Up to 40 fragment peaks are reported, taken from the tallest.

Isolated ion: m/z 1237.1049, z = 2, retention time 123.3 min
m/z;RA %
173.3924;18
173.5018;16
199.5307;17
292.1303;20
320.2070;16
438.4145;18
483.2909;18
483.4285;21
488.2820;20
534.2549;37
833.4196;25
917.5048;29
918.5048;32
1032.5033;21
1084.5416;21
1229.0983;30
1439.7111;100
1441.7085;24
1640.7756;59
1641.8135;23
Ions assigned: 488.28 y4; 917.50 y8; 1439.71 y12; 1640.78 y14 +SN; 534.25 b4; 833.42 b6 +WL; 292.13 internal YQ; 918.50 y8 13C
Likeliest peptide: IYQEWLSNPYFDEATKAELR (confidence 90%)
Mods: none
Elemental formula: C114H165N27O35
Calculated mass: 2472.1961 Da
Precursor mass error: -0.4 ppm
Bonds covered: 5 of 19
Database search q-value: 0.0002
Precursor neutral mass: 2472.195 Da

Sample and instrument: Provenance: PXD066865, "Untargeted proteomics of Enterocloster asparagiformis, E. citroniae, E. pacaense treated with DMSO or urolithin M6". Anaerobic cultures treated 4 h with 50 µM urolithin M6 or DMSO; cells pelleted, PBS-washed, sonicated in Tris/NaCl lysis buffer with protease inhibitors; soluble proteins analysed by untargeted LC-MS/MS on an Orbitrap Fusion. Sample details: material: cell lysate; treatment: vehicle (DMSO); time: 4 h. Cleavage enzyme: trypsin. Which instrument? Orbitrap Fusion.